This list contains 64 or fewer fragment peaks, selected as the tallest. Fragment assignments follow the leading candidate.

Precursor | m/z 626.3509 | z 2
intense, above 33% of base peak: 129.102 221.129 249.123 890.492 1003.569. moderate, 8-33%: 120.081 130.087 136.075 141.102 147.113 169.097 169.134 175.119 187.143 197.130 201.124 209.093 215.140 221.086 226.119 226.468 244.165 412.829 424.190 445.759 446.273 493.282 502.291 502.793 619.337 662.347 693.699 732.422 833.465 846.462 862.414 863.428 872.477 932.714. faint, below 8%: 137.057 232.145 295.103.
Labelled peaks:
ion	m/z
F immonium	120.081
y1-H2O	129.102
y1-NH3	130.087
y1	147.113
internal TL-CO	187.143
internal TL-H2O	197.130
internal TL	215.140
a2	221.129
b2	249.123
y8 2+	445.759
y9-H2O 2+	493.282
y9 2+	502.291
y9 2+ isotope	502.793
y5	619.337
y6	732.422
y7	833.465
y8-H2O	872.477
y8	890.492
y9	1003.569
Putative IDs:
1) TFLGTLTENKK, probability 99%
Elemental formula: C56H94N14O18
Theoretical neutral mass: 1250.6871 Da
Error: +0.2 ppm
Explained intensity: 65%
Backbone bonds with an ion: 6 of 10

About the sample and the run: Conditions of this sample: organism: Mycobacterium smegmatis; material: cell lysate immunoprecipitate; treatment: anti-FLAG pull-down; time: 12 h growth. The peptides come from proteins digested with trypsin. Acquisition details: instrument orbitrap, fragmentation HCD.